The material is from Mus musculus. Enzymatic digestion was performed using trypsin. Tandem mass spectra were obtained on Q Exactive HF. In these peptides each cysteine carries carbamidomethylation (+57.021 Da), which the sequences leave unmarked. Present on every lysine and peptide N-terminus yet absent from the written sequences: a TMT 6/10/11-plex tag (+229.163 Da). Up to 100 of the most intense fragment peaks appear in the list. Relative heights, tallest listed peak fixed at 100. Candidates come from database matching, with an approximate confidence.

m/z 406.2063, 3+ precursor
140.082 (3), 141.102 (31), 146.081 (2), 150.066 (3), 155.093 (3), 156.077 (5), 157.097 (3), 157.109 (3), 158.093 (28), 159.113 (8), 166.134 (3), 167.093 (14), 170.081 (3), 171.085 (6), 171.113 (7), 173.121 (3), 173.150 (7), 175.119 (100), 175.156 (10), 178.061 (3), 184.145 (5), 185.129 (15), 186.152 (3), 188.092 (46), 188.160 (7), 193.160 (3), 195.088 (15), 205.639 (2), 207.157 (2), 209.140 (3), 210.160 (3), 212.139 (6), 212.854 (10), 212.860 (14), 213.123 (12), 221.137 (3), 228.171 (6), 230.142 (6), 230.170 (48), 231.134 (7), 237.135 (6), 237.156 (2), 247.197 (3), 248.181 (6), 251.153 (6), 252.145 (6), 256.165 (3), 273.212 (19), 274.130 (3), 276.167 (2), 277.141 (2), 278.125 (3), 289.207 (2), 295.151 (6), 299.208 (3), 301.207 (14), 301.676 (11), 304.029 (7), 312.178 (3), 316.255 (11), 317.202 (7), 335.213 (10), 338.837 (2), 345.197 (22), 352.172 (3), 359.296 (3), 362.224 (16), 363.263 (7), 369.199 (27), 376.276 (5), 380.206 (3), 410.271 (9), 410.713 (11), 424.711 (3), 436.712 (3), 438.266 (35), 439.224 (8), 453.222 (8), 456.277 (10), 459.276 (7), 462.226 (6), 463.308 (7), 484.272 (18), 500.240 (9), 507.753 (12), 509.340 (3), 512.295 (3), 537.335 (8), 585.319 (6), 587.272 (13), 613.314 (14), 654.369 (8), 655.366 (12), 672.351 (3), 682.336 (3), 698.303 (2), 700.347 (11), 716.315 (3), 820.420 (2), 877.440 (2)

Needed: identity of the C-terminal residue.
Residue: arginine (R).

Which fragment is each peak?
y1+ (175.119), y2+ (312.178), y3+ (369.199), y4+ (500.240), y5+ (587.272), y6+ (716.315), y7++ (436.712), b1+ (345.197), b2++ (251.153), b5++ (424.711), b6++ (453.222), y1-H2O+ (157.109), y1-NH3+ (158.093), y2-NH3+ (295.151), y3-NH3+ (352.172), y6-H2O+ (698.303), b2-NH3+ (484.272), b3-NH3+ (613.314), b4-NH3+ (700.347), a1+ (317.202), tag ion (230.170)

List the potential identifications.
DRESMGHR [0.99]